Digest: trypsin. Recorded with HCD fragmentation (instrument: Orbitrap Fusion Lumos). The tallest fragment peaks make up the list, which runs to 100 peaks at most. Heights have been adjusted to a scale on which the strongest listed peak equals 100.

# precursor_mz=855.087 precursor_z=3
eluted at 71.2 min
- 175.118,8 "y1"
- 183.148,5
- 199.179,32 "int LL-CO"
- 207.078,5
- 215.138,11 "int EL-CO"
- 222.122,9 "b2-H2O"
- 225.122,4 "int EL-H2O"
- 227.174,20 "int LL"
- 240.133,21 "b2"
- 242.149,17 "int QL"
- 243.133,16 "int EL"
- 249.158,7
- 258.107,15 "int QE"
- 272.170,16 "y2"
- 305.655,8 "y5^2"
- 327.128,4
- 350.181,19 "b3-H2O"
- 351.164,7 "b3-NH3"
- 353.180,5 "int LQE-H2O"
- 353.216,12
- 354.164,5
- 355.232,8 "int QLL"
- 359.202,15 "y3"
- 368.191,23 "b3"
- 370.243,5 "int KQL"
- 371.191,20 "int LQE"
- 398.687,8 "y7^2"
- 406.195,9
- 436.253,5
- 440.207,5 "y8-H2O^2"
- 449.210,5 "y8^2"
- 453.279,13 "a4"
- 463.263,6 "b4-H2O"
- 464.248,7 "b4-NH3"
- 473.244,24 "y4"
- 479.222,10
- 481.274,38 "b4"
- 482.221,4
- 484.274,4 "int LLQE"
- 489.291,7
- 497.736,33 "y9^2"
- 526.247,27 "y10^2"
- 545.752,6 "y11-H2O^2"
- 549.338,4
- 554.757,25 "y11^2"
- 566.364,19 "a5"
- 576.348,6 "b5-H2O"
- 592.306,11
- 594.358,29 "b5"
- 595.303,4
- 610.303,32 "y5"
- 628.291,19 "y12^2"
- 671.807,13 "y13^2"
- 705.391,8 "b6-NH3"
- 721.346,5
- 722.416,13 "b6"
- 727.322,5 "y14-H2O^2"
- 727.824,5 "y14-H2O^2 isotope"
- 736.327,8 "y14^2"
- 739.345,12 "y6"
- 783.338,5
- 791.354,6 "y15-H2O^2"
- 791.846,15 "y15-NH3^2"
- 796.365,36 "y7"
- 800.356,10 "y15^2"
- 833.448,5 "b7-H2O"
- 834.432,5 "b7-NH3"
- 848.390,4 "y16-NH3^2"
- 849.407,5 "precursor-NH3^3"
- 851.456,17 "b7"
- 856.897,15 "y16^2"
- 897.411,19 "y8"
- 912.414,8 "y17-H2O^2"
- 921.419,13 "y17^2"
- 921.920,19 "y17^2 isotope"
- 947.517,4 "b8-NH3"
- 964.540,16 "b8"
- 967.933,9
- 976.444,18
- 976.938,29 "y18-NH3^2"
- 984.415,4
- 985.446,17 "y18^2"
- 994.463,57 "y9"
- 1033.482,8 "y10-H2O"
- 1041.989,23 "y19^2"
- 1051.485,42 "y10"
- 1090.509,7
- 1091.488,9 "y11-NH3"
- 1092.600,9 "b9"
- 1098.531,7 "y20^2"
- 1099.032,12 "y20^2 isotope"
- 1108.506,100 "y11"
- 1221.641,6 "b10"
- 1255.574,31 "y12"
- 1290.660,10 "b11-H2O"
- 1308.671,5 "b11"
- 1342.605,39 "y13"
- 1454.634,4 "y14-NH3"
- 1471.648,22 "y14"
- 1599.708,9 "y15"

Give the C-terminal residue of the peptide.
Arginine, written R.

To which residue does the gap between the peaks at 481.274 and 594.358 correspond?
The gap equals 113.084 and corresponds to leucine or isoleucine (L/I), which has a residue mass of 113.084.

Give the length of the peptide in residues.
A total of 23 residues.

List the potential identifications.
[Gln->pyro-Glu]-QKQLLQELQESFGGPTGEHNSPR
Reliability: 99%

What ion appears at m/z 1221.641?
The annotation at m/z 1221.641 is b10, which stands for the first 10 residues (QKQLLQELQE), charge 1+.